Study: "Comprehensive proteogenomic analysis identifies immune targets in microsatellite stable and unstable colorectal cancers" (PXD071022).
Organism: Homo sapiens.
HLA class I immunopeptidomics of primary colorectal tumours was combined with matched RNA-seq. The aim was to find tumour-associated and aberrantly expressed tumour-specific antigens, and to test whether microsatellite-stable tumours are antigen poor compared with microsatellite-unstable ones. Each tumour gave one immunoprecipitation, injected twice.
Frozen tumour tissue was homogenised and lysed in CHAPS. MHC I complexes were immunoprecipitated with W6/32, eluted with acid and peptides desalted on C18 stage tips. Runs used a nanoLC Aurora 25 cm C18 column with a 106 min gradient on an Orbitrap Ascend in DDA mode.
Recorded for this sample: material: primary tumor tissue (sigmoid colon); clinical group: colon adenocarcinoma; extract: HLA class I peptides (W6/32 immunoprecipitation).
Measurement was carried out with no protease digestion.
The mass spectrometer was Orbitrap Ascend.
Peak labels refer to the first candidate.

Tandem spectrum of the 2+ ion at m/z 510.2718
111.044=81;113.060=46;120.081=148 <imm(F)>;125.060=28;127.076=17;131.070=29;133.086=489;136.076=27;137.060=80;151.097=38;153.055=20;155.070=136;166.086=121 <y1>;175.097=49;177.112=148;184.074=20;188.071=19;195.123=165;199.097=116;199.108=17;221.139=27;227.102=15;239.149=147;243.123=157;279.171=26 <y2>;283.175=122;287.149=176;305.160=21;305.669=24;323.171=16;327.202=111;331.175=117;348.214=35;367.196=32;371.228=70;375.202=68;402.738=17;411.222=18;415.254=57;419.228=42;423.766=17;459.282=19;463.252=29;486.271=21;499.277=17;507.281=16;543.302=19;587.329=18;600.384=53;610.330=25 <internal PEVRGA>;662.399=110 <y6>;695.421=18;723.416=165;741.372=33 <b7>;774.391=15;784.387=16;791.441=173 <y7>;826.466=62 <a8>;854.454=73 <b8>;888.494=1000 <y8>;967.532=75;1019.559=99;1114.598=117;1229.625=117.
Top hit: MPEVRGALF - 99%
Calculated mass: 1018.5270 Da | Precursor error: +2.0 ppm | Share of listed intensity explained: 33% | Cleavages seen: 5 of 8 | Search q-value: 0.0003 | Protein: V-type proton ATPase subunit E 1 (ATP6V1E1, P36543) | Protein positions: 208-216 | Measured neutral mass: 1018.529 Da | Residues the ladder does not order: V4-A7